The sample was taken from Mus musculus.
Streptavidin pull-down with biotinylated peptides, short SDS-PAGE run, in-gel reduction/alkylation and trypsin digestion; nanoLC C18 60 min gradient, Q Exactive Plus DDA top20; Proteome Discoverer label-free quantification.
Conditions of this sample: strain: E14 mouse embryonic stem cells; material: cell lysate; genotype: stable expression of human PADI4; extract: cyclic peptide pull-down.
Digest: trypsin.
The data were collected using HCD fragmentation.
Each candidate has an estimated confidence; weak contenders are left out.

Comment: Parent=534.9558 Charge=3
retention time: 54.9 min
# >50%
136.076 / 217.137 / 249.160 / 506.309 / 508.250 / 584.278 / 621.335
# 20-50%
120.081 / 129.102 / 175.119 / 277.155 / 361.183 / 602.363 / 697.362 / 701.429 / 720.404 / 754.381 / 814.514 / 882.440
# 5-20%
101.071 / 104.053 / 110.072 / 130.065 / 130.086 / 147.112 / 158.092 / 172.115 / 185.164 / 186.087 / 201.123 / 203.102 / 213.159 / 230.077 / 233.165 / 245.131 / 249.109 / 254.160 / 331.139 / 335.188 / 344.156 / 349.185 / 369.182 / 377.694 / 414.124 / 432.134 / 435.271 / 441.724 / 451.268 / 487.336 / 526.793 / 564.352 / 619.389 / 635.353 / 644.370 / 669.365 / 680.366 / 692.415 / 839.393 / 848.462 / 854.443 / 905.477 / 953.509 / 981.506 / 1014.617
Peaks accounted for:
104.053	immonium M
129.102	y1-18
130.086	y1-17
147.112	y1
217.137	a2
245.131	b2
487.336	y4
602.363	y5
701.429	y6
814.514	y7
Proposed sequence: MLDNDSILVDAIRK
Probability correct: 0.99
PTMs: none; Formula: C68H119N19O23S; Precursor error: +0.5 ppm; Bonds covered: 6 of 13; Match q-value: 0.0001; Source protein: CCR4-NOT transcription complex subunit 3 (Cnot3, Q8K0V4); Precursor neutral mass: 1601.846 Da
Likely also present: RPSENLGQVLFGER (3+, m/z 534.62): y1 175.119, b2 254.160, y3 361.183, y4 508.250, b5 584.278, y5 621.335, b6 697.362, y6 720.404, b7 754.381, y7 848.462, b8 882.440, y8 905.477, b9 981.506